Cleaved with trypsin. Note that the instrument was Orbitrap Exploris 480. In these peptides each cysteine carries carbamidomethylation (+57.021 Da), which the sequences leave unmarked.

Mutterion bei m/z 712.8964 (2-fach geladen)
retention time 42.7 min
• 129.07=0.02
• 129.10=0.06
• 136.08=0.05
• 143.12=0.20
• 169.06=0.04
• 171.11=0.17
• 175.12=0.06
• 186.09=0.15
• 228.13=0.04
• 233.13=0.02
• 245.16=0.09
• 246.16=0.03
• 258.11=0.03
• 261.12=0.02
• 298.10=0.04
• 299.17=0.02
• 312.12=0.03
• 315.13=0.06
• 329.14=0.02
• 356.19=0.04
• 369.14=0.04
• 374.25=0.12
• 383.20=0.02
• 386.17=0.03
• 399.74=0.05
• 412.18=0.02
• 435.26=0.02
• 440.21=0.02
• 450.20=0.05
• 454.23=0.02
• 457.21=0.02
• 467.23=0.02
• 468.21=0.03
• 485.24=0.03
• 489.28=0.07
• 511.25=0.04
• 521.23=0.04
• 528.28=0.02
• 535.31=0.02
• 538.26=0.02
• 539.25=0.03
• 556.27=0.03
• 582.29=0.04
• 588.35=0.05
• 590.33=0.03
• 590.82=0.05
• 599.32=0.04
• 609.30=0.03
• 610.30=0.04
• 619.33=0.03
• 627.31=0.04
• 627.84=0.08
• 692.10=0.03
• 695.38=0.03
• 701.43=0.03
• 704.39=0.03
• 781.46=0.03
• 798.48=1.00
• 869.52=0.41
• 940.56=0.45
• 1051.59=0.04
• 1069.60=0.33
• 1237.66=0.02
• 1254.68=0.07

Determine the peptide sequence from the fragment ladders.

With a charge of 2+, the precursor at m/z 712.8964 amounts to 1423.778 Da as a neutral molecule.

y ions: C-terminus first, starting mass water plus a proton (19.018):
y1 175.12: +156.10 = R
y2 246.16: +71.04 = A
y3 374.25: +128.09 = K
y4 489.28: +115.03 = D
y5 588.35: +99.07 = V
y6 701.43: +113.08 = L/I
y7 798.48: +97.05 = P
y8 869.52: +71.04 = A
y9 940.56: +71.04 = A
y10 1069.60: +129.04 = E
y12 1254.68: +185.08 = tentatively A + N, or G + Q, order unknown
Subtracting the last y ion from MH+: 170.11 = tentatively A + V, or G + L/I, order unknown

Take a proton (1.007) as the start and read the b series from the N-terminus:
b2 171.11: +170.10 = tentatively A + V, or G + L/I, order unknown
b3 228.13: +57.02 = G
b4 356.19: +128.06 = Q
b5 485.24: +129.05 = E
b6 556.27: +71.03 = A
b7 627.31: +71.04 = A

Reading, N- to C-terminus: [gap 170.10]GQEAAPLVDKAR (unresolved stretches are given as masses). L is written for L/I.

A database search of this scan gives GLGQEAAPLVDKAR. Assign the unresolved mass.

170.10 Da is GL, whose residues add up to 170.106.
The peptide's calculated mass is 1423.778 Da.

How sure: 0.99
Peak identities:
798.48 y7
940.56 y9
869.52 y8
1069.60 y10
143.12 a2
171.11 b2
186.09 int GQ
374.25 y3
627.84 y12++
1254.68 y12
489.28 y4
175.12 y1
315.13 int GQE
399.74 y7++
588.35 y5
590.82 y11-NH3++
356.19 b4
627.31 b7
228.13 b3
1051.59 y10-H2O
609.30 b7-H2O
485.24 b5
258.11 int QE
556.27 b6
539.25 b6-NH3
386.17 int GQEA
701.43 y6
246.16 y2
781.46 y7-NH3
619.33 y12-NH3++
704.39 parent-NH3++
468.21 b5-NH3
329.14 int QEA
467.23 b5-H2O
299.17 int LGQ
538.26 b6-H2O
435.26 y8++
528.28 a6
1237.66 y12-NH3
535.31 y10++